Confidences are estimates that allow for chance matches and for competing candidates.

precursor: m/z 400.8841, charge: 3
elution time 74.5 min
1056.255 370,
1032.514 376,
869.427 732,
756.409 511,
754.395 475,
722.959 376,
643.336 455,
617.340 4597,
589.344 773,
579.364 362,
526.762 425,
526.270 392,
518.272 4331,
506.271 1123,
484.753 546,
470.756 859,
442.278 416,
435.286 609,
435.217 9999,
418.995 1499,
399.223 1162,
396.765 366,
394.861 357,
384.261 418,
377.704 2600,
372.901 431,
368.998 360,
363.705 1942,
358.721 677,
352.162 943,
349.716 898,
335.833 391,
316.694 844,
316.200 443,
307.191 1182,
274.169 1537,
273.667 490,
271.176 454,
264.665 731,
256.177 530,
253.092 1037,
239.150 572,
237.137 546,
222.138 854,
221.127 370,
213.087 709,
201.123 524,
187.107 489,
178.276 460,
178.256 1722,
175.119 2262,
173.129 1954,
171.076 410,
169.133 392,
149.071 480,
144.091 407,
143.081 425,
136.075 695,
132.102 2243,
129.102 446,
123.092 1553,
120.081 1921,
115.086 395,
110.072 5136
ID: VRFDVHDVTL
Confidence: secure, 99%
Mods: none; Chemical formula: C54H85N15O16; Theoretical neutral mass: 1199.6299 Da; Bond coverage: 7 of 9; Source protein: Elongation factor 2 (EEF2, P13639); Observed mass: 1199.630 Da; Residues whose order the peaks leave open: V1-R2, F3-D4
What each peak is: [(132.102, "y1"), (256.177, "b2"), (518.272, "b4"), (617.340, "b5"), (754.395, "b6"), (377.704, "b6++"), (869.427, "b7"), (435.217, "b7++"), (484.753, "b8++"), (239.150, "b2-NH3"), (120.081, "b2-NH3++"), (526.270, "b9-H2O++"), (526.762, "b9-NH3++"), (589.344, "a5"), (173.129, "int(VT-CO)"), (201.123, "int(VT)"), (237.137, "int(VH)"), (253.092, "int(HD)"), (352.162, "int(DVH)"), (110.072, "immonium H")]

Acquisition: Sample origin: Homo sapiens. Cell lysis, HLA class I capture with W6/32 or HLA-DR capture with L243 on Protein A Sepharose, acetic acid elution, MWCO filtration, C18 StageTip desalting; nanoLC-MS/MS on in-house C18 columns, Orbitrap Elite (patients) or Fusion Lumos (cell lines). These peptides were analyzed without prior protease digestion. Acquired with HCD fragmentation.